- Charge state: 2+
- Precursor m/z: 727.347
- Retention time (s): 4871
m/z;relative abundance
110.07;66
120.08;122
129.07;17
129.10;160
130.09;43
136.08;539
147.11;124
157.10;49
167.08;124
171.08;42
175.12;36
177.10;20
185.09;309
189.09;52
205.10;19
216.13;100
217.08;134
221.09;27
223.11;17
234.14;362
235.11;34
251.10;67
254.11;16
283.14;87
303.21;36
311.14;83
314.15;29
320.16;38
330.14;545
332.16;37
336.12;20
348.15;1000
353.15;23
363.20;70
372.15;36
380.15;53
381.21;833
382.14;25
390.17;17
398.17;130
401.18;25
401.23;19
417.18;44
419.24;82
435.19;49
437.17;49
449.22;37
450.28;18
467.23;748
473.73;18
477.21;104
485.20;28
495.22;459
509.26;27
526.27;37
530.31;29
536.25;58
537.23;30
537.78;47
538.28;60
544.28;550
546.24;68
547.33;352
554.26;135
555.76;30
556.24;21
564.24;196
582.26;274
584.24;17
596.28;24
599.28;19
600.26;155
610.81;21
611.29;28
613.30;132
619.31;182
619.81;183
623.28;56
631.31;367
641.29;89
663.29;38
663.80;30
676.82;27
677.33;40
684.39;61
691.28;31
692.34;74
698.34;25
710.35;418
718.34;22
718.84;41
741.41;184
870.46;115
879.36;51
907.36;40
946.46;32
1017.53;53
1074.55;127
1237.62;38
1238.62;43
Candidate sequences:
- TDYGFEGHPFRK - 0.99
Explained intensity: 26%
Backbone bonds with an ion: 11 of 11
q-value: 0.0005
Species: Mus musculus
Termini: one end was not made by the enzyme
Order not shown by the fragments: none
Fragment assignments: Imm-H = 110.07; Imm-F = 120.08; y1-H2O+ = 129.10; y1-NH3+ = 130.09; Imm-Y = 136.08; y1+ = 147.11; a2+ = 189.09; b2+ = 217.08; y2+ = 303.21; internal DYG = 336.12; b4+ = 437.17; y3+ = 450.28; y4-NH3+ = 530.31; y9++ = 537.78; y9++ 13C = 538.28; y4+ = 547.33; a5+ = 556.24; b5+ = 584.24; y10++ = 619.31; y10++ 13C = 619.81; y11++ = 676.82; y11++ 13C = 677.33; y5+ = 684.39; prec-H2O++ = 718.34; prec-NH3++ = 718.84; y6+ = 741.41; y7+ = 870.46; a8+ = 879.36; b8+ = 907.36; y8+ = 1017.53; y9+ = 1074.55; y10+ = 1237.62; y10+ 13C = 1238.62

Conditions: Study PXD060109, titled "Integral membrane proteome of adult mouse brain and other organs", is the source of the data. Sample origin: Mus musculus. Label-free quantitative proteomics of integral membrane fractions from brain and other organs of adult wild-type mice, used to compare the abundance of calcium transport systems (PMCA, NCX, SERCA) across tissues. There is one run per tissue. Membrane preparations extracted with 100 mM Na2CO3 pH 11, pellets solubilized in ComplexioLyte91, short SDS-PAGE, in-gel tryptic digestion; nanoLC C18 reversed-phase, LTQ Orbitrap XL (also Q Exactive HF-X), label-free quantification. The peptides come from proteins digested with trypsin.